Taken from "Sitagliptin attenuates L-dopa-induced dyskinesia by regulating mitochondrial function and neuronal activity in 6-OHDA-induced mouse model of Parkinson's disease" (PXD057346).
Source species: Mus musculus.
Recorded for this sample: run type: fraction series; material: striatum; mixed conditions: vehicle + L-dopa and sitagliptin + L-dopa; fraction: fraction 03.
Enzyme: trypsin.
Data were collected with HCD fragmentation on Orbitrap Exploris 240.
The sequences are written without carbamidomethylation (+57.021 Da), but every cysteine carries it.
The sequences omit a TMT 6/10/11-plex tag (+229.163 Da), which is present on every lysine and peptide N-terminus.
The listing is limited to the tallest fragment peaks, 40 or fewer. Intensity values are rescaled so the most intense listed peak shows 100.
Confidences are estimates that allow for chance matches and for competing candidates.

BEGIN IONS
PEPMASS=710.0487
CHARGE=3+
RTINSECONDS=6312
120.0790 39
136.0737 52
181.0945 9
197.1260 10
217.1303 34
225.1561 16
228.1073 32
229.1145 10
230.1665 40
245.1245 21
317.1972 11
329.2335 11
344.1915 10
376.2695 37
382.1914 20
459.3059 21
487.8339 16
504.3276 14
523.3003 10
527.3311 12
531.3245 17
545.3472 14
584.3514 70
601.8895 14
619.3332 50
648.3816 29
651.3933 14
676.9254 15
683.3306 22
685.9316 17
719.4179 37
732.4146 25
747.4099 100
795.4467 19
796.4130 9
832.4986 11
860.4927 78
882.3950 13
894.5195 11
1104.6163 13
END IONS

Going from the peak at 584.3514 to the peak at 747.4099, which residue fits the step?
Subtraction gives 163.0585, which matches the residue mass of tyrosine (Y) (163.0633).

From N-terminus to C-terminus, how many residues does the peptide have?
Residue count: 14.

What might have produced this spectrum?
SPIGYLPFVEICM(ox)K
Confidence in the match: very strong
Lower-ranked matches: nothing close

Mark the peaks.
376.2695 -> y1, 523.3003 -> y2, 683.3306 -> y3, 796.4130 -> y4, 317.1972 -> b1, 527.3311 -> b3, 584.3514 -> b4, 747.4099 -> b5, 860.4927 -> b6, 1104.6163 -> b8, 459.3059 -> y2-CH4SO, 619.3332 -> y3-CH4SO, 732.4146 -> y4-CH4SO, 719.4179 -> a5, 832.4986 -> a6, 217.1303 -> internal PF-CO, 229.1145 -> internal VE, 245.1245 -> internal PF, 344.1915 -> internal PFV, 120.0790 -> immonium F, 136.0737 -> immonium Y, 230.1665 -> whole tag